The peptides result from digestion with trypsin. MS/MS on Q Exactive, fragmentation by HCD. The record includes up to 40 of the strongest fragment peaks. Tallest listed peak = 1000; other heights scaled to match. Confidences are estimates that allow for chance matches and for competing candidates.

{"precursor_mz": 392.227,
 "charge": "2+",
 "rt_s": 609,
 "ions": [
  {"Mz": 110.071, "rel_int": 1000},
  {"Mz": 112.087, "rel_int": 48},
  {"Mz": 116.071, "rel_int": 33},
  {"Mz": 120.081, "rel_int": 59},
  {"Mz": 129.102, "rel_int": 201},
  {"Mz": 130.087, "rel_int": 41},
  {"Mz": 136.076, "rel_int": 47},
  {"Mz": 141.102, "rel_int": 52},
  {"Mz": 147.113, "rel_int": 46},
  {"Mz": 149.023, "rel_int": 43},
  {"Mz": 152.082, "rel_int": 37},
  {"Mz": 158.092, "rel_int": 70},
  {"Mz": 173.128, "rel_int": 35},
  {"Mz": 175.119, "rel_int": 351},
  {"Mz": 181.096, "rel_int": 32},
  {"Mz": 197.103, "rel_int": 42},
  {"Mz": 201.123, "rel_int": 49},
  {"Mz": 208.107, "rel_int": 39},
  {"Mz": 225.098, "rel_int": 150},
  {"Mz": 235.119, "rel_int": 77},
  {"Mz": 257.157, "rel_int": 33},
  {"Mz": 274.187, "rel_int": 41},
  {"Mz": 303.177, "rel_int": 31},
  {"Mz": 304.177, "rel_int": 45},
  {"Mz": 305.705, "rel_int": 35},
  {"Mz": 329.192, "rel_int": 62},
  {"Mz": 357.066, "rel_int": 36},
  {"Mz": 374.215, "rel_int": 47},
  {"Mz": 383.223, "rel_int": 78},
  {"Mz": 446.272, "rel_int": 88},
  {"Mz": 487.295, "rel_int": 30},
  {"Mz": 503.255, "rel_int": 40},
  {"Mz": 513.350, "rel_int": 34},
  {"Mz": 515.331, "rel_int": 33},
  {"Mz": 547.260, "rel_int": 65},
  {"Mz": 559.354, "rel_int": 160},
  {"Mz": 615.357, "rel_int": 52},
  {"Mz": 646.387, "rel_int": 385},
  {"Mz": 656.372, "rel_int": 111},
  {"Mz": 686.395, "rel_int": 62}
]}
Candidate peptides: {"HSIATVR": "very strong"}
Mods: none
Chemical formula: C33H58N12O10
Theoretical neutral mass: 782.4399 Da
Matched intensity: 64%
Observed mass: 782.439 Da
Order taken from the database: A4-T5
Fragment annotation:
110.071  imm(H)
646.387  y6+
175.119  y1+
559.354  y5+
225.098  b2+
446.272  y4+
383.223  precursor-H2O++
158.092  y1-NH3+
201.123  internal-SI
112.087  imm(R-NH3)
197.103  a2+
274.187  y2+
173.128  internal-SI-CO